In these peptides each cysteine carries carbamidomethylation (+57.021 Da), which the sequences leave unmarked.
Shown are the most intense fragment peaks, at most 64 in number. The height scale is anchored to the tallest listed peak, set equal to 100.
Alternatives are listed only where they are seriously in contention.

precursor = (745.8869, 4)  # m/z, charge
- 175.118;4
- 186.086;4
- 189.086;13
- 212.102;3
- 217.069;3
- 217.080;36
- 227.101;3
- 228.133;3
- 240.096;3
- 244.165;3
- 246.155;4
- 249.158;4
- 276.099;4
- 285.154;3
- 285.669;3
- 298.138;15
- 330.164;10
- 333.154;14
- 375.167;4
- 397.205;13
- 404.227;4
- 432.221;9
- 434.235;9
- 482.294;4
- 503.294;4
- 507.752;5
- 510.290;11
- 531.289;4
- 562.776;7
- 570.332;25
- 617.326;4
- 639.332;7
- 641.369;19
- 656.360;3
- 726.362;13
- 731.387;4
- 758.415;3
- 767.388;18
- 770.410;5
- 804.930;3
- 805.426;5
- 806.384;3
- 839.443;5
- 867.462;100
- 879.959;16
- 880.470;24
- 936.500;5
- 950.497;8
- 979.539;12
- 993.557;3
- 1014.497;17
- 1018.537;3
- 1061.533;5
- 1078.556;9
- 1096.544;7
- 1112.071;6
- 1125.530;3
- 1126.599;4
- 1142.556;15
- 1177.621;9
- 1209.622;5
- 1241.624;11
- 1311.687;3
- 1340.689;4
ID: SEIPAEVIEQLVFGQVVQM[Oxidation]PEAPNIAR - 0.99
PTMs: oxidation on M19 | Formula: C132H214N34O42S | Bond coverage: 17 of 26
Annotated peaks: 175.118 is y1, 186.086 is internal-GQ, 189.086 is a2, 212.102 is internal-PN, 217.080 is b2, 227.101 is internal-PE, 228.133 is internal-QV, 246.155 is y2, 276.099 is internal-QM[Oxidation], 285.154 is internal-GQV, 285.669 is y5²⁺, 298.138 is internal-PAE, 330.164 is b3, 333.154 is internal-FGQ, 375.167 is internal-VQM[Oxidation], 397.205 is internal-PAEV, 432.221 is internal-VFGQ, 434.235 is y8²⁺, 507.752 is y9²⁺, 510.290 is internal-PAEVI, 562.776 is y10-H2O²⁺, 570.332 is y5, 639.332 is internal-PAEVIE, 641.369 is y6, 726.362 is b7, 770.410 is y7, 839.443 is b8, 867.462 is y8, 950.497 is y9-CH4SO, 1014.497 is y9, 1078.556 is y10-CH4SO, 1096.544 is b10, 1125.530 is y10-NH3, 1142.556 is y10, 1177.621 is y21²⁺, 1209.622 is b11, 1241.624 is y11, 1340.689 is y12

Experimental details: Digestion protease: trypsin. Which instrument and fragmentation? Orbitrap Fusion Lumos and HCD.